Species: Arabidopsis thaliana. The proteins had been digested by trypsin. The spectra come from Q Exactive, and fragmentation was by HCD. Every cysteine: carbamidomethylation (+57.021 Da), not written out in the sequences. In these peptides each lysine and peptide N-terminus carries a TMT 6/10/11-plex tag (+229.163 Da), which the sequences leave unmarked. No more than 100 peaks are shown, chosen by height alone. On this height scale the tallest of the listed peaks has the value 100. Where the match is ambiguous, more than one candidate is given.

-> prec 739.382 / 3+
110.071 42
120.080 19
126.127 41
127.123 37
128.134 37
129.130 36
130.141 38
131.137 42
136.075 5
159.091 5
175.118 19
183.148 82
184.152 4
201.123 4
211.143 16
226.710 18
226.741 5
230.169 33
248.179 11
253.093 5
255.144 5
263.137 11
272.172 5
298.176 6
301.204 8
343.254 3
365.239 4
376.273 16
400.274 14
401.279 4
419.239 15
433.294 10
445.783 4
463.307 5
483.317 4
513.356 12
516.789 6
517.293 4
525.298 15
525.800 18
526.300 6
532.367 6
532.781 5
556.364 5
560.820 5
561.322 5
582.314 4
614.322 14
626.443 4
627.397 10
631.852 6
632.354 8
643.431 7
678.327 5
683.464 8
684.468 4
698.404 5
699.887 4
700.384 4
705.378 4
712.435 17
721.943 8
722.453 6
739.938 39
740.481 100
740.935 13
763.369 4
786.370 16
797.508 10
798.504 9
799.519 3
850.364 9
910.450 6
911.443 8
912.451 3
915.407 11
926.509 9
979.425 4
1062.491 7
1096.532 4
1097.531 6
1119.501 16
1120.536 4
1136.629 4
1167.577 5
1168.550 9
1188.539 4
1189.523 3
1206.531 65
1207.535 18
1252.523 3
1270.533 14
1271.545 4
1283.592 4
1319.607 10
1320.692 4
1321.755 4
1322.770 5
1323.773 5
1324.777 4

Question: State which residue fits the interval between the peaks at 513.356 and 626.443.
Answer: Subtraction gives 113.087, which matches the residue mass of leucine or isoleucine (L/I) (113.084).

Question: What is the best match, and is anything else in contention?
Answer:
- AVILGNHDAWFTQDFPR (99%)

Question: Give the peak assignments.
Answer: 110.071: imm H, 120.080: imm F, 126.127: tag reporter, 127.123: tag reporter, 128.134: tag reporter, 129.130: tag reporter, 130.141: tag reporter, 131.137: tag reporter, 159.091: imm W, 175.118: y1, 230.169: tag ion, 255.144: y2-NH3, 272.172: y2, 301.204: b1, 400.274: b2, 401.279: b2 13C, 419.239: y3, 513.356: b3, 516.789: b8-NH3(2+), 517.293: b8-NH3(2+) 13C, 525.298: b8(2+), 525.800: b8(2+) 13C, 526.300: b8(2+) 13C2, 560.820: b9(2+), 561.322: b9(2+) 13C, 626.443: b4, 683.464: b5, 684.468: b5 13C, 763.369: y6, 797.508: b6, 798.504: b6 13C, 799.519: b6 13C2, 910.450: y7, 1096.532: y8, 1097.531: y8 13C, 1167.577: y9

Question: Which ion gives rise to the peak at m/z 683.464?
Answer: The signal at m/z 683.464 corresponds to b5, namely the first 5 residues (AVILG), charge 1+.

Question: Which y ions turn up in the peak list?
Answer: y1, y2, y3, y6, y7, y8 and y9.

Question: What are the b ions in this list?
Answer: b1, b2, b3, b4, b5, b6, b8 and b9.